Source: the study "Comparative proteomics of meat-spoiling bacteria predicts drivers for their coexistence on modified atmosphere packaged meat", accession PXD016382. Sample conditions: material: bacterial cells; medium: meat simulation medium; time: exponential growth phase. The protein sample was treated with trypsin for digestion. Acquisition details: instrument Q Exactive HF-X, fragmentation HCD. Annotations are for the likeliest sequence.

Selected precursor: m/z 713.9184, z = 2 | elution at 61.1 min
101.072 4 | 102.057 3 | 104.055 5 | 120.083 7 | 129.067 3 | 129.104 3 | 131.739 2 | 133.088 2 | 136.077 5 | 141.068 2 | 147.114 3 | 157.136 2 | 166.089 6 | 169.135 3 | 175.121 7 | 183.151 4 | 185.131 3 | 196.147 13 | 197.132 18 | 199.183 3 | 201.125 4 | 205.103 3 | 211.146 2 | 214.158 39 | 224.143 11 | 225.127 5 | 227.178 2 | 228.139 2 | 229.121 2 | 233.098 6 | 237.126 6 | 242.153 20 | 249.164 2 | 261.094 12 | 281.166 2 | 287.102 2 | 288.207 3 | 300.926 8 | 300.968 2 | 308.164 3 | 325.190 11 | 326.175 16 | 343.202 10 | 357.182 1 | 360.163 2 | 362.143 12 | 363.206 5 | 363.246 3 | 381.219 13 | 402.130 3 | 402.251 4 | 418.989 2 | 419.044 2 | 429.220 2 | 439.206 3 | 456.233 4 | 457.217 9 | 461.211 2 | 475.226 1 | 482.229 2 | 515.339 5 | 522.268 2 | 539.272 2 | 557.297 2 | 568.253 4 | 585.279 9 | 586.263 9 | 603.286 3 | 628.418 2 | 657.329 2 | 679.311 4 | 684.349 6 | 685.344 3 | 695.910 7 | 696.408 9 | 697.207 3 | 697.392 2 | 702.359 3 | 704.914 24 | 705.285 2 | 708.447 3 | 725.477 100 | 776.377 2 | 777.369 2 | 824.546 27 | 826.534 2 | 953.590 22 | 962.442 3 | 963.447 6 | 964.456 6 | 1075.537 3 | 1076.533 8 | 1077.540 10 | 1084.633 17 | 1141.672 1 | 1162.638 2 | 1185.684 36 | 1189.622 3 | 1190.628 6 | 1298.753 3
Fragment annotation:
101.072 → a1
102.057 → imm E
104.055 → imm M
169.135 → int(VP-CO)
175.121 → y1
183.151 → int(PI-CO)
197.132 → int(VP)
199.183 → int(IL-CO)
201.125 → int(EV-CO)
205.103 → int(TM-CO)
211.146 → int(PI)
214.158 → a2
224.143 → b2-H2O
225.127 → b2-NH3
227.178 → int(IL)
228.139 → int(LN)
229.121 → int(EV)
233.098 → int(TM)
242.153 → b2
261.094 → int(ME)
288.207 → y2
325.190 → b3-H2O
326.175 → b3-NH3
343.202 → b3
360.163 → int(MEV)
362.143 → int(TME)
402.251 → y3
456.233 → b4-H2O
457.217 → b4-NH3
461.211 → int(TMEV)
475.226 → int(LTME)
515.339 → y4
585.279 → b5-H2O
586.263 → b5-NH3
603.286 → b5
628.418 → y5
684.349 → b6-H2O
702.359 → b6
704.914 → parent-H2O++
708.447 → y6-NH3
725.477 → y6
824.546 → y7
953.590 → y8
1084.633 → y9
1185.684 → y10
Candidate: QLTMEVPILNLR
Chance of being right: 99%
Other contenders: none
Chemical formula: C63H111N17O18S
Calculated mass: 1425.8014 Da
Error: +14.6 ppm
Intensity explained: 71%
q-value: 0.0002